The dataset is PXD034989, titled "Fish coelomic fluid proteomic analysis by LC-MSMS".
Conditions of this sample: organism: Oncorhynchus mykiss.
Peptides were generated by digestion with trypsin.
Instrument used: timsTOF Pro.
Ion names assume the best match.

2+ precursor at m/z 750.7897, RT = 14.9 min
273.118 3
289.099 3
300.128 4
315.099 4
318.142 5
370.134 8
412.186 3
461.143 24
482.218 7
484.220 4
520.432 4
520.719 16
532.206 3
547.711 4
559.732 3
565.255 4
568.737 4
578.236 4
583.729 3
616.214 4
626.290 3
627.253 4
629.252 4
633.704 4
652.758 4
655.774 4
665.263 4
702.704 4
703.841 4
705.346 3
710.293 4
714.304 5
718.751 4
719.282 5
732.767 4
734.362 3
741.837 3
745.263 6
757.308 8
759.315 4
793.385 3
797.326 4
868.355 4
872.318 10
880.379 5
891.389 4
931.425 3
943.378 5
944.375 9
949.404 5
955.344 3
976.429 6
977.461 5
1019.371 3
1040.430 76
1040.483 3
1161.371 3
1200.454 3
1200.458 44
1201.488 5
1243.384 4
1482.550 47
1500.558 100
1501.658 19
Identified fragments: y3 +C(+57.02)FR at 482.218 | y4 +M(+15.99) at 629.252 | y5 +Q at 757.308 | y7 +GE at 943.378 | y8 +P at 1040.430 | y8^2 at 520.719 | y9 +C(+57.02) at 1200.458 | b4 at 461.143 | b8 at 872.318 | b9 +M(+15.99) at 1019.371 | y4-CH4SO at 565.255 | y6-H2O at 868.355 | y8-CH4SO at 976.429 | b10-H2O at 1161.371 | a3 at 273.118 | p at 1500.558
Likeliest peptide: DGQC(+57.02)PGEQM(+15.99)C(+57.02)FR
Posterior probability: 0.99
Runners-up: none in contention
Monoisotopic mass: 1499.5592 Da | Explained intensity: 55% | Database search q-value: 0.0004 | Observed mass: 1499.565 Da